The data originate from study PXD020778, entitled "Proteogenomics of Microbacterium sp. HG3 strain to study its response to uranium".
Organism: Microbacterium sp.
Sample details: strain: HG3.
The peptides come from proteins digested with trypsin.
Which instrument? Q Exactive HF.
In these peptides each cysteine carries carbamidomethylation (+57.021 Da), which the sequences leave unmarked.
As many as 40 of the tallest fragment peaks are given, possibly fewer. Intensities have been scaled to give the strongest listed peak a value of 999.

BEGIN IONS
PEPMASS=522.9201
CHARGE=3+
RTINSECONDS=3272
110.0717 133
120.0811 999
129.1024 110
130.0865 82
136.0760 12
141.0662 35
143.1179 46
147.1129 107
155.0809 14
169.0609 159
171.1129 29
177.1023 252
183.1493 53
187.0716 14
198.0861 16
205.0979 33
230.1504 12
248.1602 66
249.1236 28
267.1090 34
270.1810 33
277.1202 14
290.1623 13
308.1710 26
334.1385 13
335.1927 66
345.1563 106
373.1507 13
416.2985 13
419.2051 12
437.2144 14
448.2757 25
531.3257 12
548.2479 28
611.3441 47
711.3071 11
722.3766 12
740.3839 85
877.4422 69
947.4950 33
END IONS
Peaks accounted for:
120.08 → imm F
177.10 → int(GF-CO)
169.06 → b2-H2O
110.07 → imm H
129.10 → y1-H2O
147.11 → y1
740.38 → y6
130.09 → y1-NH3
877.44 → y7
248.16 → y2
335.19 → y3
611.34 → y5
143.12 → int(GI-CO)
267.11 → int(HE)
205.10 → int(GF)
171.11 → int(GI)
249.12 → int(FE-CO)
308.17 → int(GIH)
448.28 → y4
187.07 → b2
277.12 → int(FE)
437.21 → int(EGIH)
373.15 → b4-H2O
334.14 → int(GFE)
722.38 → y6-H2O
136.08 → imm Y
230.15 → y2-H2O
Sequences that fit:
1. EGGFEGIHEYLSTK [0.99]
Calculated monoisotopic mass: 1565.7362 Da; Precursor error: +1.5 ppm; Intensity explained: 87%; Backbone bonds with an ion: 8 of 13; Protein: NAD-dependent succinate-semialdehyde dehydrogenase (NMQ05_14295, A0ACD4B3R4); Protein positions: 468-481; Order not shown by the fragments: E1-G2, G3-I7